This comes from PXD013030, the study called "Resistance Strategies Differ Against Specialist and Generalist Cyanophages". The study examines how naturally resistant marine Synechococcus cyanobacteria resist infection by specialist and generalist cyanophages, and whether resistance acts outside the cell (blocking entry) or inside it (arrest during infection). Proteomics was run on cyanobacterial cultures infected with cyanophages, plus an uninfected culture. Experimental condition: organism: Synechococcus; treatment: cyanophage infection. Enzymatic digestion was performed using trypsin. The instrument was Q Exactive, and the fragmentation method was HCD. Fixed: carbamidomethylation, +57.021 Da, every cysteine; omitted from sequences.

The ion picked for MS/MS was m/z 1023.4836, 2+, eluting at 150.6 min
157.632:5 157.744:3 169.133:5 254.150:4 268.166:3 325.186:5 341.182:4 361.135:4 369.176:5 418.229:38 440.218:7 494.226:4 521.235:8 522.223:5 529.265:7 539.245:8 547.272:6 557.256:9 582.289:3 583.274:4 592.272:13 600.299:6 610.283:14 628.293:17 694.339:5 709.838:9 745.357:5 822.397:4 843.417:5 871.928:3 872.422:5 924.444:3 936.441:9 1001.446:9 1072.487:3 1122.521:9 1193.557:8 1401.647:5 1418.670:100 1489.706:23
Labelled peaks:
  418.229 y4
  547.272 y5 +E
  694.339 y6 +F
  822.397 y7 +Q
  936.441 y8 +N
  1122.521 y9 +W
  1193.557 y10 +A
  1418.670 y12 +PQ
  709.838 y12 2+
  1489.706 y13 +A
  745.357 y13 2+
  843.417 y15 2+ +PV
  871.928 y16 2+ +G
  361.135 b4
  557.256 b6 +PV
  628.293 b7 +A
  924.444 b10 +PQA
  529.265 y5-H2O
  1401.647 y12-NH3
  539.245 b6-H2O
  610.283 b7-H2O
  600.299 a7
  254.150 internal-GPV
  268.166 internal-PVA
  325.186 internal-GPVA
  369.176 internal-DGPV
ID: STDGPVAPQAWNQFEPSSK
Confidence: near certain
Formula: C90H132N24O31; Theoretical neutral mass: 2044.9490 Da; Intensity explained: 80%; Cleavages seen: 11 of 18; Peptide ends: one end was not made by the enzyme; Residues whose order the peaks leave open: S1-D3, P5-V6, P8-Q9, P16-K19